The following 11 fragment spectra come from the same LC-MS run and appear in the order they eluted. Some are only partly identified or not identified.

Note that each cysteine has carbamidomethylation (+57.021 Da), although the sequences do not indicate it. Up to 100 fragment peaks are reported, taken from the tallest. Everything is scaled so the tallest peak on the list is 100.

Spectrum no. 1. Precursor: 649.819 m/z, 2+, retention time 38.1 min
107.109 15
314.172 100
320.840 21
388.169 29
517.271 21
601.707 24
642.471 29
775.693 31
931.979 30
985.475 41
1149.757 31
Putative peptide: no confident match

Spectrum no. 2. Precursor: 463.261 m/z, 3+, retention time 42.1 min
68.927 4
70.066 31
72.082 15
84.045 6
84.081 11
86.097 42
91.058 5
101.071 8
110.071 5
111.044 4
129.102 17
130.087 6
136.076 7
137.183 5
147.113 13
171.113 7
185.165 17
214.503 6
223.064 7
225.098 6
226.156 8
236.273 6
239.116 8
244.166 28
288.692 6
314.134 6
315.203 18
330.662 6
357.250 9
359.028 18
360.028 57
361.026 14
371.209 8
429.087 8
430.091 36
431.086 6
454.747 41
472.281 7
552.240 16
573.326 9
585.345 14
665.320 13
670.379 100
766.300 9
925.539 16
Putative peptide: unknown

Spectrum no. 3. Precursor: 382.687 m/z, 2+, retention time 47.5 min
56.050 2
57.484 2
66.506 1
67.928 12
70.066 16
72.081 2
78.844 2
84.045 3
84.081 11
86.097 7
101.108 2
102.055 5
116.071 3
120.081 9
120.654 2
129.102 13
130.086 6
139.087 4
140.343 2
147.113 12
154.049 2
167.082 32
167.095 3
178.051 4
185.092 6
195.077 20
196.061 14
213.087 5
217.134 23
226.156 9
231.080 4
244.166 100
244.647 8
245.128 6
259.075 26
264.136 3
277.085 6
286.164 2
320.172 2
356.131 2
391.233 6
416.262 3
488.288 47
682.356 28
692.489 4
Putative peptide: unassigned

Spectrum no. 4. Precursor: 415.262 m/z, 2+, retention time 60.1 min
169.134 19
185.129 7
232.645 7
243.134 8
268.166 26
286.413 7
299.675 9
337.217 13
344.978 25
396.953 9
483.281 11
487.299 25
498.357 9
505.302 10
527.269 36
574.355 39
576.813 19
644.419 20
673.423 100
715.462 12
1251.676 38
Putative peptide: not identified

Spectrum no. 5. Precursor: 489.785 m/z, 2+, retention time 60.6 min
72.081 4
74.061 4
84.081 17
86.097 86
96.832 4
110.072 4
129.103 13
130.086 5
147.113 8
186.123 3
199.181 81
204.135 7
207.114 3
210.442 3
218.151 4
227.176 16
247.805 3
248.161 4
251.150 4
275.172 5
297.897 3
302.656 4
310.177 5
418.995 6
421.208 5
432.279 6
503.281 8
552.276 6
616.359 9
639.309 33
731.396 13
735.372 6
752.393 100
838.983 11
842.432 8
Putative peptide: LILSNQYK
Assignment confidence: 90%
Next best: n/a
Matched peaks: y1+ (147.113); y2+ (310.177); y4+ (552.276); y5+ (639.309); y6+ (752.393); b2+ (227.176); y1-H2O+ (129.103); y1-NH3+ (130.086); y3-NH3+ (421.208); y6-NH3+ (735.372); a2+ (199.181); imm(K-NH3) (84.081); imm(L/I) (86.097)

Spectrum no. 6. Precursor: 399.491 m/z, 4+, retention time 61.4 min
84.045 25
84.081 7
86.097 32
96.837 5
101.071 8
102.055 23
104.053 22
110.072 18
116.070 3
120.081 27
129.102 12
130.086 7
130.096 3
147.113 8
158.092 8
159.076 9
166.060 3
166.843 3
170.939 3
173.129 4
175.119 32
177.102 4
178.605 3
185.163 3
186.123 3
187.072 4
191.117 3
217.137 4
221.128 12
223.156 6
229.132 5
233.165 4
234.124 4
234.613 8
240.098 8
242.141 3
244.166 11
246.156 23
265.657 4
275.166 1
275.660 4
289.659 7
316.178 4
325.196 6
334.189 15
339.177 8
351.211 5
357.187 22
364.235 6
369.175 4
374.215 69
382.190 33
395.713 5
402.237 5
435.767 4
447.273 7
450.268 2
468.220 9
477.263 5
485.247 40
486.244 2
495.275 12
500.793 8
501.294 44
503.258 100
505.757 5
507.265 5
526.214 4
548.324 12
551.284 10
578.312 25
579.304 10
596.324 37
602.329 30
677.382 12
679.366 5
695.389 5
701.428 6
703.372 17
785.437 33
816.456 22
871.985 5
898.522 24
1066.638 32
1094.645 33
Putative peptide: NRSASIRIPVVASPK
Assignment confidence: 65%
Next best: n/a
Matched peaks: y1+ (147.113); y2+ (244.166); y4+ (402.237); b7+ (785.437); b8+ (898.522); b10+ (1094.645); y1-H2O+ (129.102); y1-NH3+ (130.086); imm(K-NH3) (84.081); imm(L/I) (86.097)
Probable second peptide in the scan: MLHLTVEQAR, charge 3, m/z 399.89; its peaks: y1+ (175.119); y2+ (246.156); y3+ (374.215); b3+ (382.190); b4+ (495.275); y4+ (503.258); b5+ (596.324); y5+ (602.329); b6+ (695.389); y6+ (703.372); y7+ (816.456)

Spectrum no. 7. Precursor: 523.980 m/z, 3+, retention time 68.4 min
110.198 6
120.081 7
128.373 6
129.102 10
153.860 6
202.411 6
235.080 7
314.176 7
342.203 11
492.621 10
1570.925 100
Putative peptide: no confident match

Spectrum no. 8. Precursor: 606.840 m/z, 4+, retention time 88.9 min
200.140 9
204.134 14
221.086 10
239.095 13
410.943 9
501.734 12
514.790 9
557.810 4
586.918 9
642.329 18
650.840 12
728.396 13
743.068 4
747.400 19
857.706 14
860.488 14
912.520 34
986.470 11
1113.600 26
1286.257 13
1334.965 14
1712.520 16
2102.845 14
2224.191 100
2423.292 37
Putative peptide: unknown

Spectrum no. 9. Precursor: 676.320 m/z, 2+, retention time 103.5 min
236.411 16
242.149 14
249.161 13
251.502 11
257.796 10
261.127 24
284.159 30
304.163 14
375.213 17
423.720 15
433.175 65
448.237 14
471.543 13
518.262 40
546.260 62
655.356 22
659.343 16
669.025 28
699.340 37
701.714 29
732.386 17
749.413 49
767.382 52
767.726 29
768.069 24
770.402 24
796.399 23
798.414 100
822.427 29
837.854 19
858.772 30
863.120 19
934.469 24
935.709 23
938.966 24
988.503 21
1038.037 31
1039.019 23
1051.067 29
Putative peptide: no peptide assigned

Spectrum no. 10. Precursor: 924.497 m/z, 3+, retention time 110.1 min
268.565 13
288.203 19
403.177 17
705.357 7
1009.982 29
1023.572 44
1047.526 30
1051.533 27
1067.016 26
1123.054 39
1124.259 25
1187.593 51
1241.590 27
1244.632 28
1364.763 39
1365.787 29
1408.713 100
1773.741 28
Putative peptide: none found

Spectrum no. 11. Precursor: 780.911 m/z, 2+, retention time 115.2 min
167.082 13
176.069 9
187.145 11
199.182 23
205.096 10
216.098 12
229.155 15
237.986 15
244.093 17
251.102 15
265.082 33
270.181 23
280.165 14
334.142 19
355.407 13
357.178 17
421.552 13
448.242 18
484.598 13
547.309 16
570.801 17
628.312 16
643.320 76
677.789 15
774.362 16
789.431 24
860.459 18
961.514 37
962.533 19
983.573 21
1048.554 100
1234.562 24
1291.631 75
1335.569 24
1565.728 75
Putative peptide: not identified

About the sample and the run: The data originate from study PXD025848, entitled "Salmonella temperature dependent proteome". Taxon: Salmonella enterica subsp. enterica serovar Typhimurium str. 14028S. Digested with trypsin. Measured on Q Exactive.